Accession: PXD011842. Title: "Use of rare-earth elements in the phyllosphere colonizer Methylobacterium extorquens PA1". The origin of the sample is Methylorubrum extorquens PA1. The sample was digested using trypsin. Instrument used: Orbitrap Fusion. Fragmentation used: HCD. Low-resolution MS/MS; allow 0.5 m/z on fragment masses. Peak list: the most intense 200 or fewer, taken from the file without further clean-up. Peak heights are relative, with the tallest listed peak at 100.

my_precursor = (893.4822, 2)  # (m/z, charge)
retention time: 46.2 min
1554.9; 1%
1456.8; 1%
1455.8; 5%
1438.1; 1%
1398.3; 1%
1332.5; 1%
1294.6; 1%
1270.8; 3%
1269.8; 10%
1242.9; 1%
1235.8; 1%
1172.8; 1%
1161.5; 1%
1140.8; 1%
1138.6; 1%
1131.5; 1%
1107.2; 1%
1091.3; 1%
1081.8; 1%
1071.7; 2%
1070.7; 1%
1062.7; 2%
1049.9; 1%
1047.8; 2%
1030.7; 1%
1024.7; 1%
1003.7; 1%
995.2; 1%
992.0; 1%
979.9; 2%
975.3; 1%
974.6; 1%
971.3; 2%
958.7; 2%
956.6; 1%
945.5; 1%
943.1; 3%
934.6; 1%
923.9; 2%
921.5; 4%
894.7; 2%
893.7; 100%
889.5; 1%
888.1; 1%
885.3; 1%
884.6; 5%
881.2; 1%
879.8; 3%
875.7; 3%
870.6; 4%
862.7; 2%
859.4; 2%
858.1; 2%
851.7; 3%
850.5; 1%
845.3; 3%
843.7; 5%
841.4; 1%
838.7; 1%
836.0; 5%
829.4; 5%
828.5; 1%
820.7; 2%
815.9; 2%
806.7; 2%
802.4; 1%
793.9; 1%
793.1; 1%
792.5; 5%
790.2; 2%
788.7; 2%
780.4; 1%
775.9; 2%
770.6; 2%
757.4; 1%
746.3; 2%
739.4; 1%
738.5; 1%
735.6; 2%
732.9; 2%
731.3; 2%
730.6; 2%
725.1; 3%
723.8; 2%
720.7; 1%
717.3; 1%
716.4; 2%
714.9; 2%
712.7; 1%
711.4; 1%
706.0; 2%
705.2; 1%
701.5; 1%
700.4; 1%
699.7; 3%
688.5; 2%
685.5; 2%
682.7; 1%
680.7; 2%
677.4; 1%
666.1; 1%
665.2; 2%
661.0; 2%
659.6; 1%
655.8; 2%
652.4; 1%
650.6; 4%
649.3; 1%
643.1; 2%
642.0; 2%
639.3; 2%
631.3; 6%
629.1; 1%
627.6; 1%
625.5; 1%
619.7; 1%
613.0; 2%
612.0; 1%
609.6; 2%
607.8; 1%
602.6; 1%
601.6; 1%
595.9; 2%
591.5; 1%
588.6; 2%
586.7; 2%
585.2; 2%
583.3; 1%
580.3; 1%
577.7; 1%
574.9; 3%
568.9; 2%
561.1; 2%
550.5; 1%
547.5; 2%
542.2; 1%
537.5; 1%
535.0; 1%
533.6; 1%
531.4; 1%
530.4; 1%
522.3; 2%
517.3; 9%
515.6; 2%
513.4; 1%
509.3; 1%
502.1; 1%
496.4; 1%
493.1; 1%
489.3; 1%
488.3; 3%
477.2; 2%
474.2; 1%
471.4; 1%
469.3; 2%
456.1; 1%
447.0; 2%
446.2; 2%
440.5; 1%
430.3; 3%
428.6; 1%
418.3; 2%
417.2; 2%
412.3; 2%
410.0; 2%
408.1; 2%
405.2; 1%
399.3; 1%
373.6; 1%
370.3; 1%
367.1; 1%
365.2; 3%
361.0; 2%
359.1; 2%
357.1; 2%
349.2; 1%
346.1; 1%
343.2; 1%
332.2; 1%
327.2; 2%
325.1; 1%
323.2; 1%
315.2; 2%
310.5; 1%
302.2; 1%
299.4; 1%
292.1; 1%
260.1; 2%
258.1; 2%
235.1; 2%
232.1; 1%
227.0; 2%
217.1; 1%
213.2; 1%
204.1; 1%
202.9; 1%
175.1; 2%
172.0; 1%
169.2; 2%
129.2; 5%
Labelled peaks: 417.2 -> y3, 488.3 -> y4, 843.7 -> y7, 1071.7 -> y9, 1172.8 -> y10, 1269.8 -> y11, 1455.8 -> y13, 792.5 -> y14 2+, 517.3 -> b5, 828.5 -> b8, 129.2 -> y1-H2O, 399.3 -> y3-H2O, 370.3 -> b4-H2O, 175.1 -> a2, 884.6 -> prec-H2O 2+, 1456.8 -> y13 13C
Likeliest peptide: AMKGEPTIDELIANRK (99%)
Chemical formula: C76H132N22O25S
Precursor mass error: +2.5 ppm
Cleavages seen: 9 of 15
Taxon: Methylorubrum extorquens
Observed mass: 1784.950 Da